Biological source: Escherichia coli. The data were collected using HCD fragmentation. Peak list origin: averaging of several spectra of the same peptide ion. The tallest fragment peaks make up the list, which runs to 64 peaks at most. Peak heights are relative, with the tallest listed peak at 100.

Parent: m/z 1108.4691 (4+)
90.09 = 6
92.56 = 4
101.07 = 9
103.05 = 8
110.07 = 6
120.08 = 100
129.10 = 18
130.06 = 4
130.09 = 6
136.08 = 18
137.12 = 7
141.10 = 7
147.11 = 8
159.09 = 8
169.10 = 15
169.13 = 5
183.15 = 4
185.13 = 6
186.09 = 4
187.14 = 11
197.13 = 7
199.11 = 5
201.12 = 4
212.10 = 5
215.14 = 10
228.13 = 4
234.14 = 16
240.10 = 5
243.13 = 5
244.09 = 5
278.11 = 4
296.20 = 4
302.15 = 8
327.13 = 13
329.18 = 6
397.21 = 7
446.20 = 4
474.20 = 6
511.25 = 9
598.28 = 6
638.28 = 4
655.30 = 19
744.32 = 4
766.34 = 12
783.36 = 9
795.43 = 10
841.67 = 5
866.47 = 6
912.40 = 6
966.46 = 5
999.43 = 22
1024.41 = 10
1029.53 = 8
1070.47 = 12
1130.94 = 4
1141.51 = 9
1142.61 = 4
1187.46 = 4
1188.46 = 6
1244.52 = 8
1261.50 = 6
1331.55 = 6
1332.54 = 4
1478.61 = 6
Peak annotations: y1 (147.11), y2 (234.14), y3 (397.21), y3^2 (199.11), y4 (511.25), y5 (598.28), y6 (655.30), y7 (783.36), y8 (912.40), y9 (999.43), y10 (1070.47), y11 (1141.51), y13 (1331.55), y14 (1478.61), b6 (638.28), b7 (766.34), b9 (966.46), b11 (1244.52), b13^2 (744.32), b19^2 (1024.41), b22^2 (1187.46), y1-H2O (129.10), y1-NH3 (130.09), internal QG (186.09), internal TL-CO (187.14), internal TL-H2O (197.13), internal TV (201.12), internal TL (215.14), internal NY (278.11), internal PDN (327.13), internal QTV (329.18), internal PDNF (474.20), immonium Q (101.07), immonium H (110.07), immonium F (120.08), immonium Y (136.08), immonium W (159.09), y13 M+1 (1332.54)
Sequence: AKDGEHQTVMM[Oxidation]GWTGDN[Deamidated]GDPDNFFATLFSCAASEQGSNYSK
ID confidence: low, 50%
Also possible: AKDGEHQTVM[Oxidation]MGWTGDN[Deamidated]GDPDNFFATLFSCAASEQGSNYSK - low, 45%
The peaks do not settle the modification site.
Protein match: Dipeptide-binding protein (dppA, P23847); Position in protein: 421-461; Organism: Escherichia coli